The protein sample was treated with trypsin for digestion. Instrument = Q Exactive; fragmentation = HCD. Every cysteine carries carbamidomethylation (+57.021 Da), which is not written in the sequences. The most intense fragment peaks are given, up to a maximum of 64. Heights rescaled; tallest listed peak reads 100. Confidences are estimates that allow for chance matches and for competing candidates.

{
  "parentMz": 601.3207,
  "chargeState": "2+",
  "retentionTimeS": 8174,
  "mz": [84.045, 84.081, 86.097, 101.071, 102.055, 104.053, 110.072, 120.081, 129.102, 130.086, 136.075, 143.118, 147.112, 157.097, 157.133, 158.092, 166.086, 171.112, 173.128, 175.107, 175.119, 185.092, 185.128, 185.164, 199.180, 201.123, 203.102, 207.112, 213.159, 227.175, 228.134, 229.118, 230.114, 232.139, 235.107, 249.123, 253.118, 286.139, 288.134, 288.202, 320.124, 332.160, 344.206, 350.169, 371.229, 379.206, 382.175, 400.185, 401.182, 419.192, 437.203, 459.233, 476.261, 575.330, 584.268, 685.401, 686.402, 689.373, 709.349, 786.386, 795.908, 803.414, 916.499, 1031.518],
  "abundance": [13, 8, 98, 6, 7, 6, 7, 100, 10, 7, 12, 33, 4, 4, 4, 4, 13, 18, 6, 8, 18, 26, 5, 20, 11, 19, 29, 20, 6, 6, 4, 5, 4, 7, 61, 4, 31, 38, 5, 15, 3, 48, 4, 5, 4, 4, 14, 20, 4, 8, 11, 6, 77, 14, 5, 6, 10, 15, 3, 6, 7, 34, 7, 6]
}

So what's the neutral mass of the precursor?
Taking the proton mass 1.00728 off the m/z and then multiplying by 2 gives 1200.627 Da.

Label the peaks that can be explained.
ion	m/z
F immonium	120.081
L/I immonium	86.097
y4	476.261
b3	286.139
y7	803.414
a2	143.118
internal LD-CO	201.123
b2	171.112
y1	175.119
y6	689.373
y5	575.330
y2	232.139
y8	916.499
y7-NH3	786.386
y4-NH3	459.233
y9	1031.518
internal LD	229.118
internal IN	228.134
y3	379.206
y1-NH3	158.092
b7-NH3	709.349

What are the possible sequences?
GLDINNVPFGR
ID confidence: confident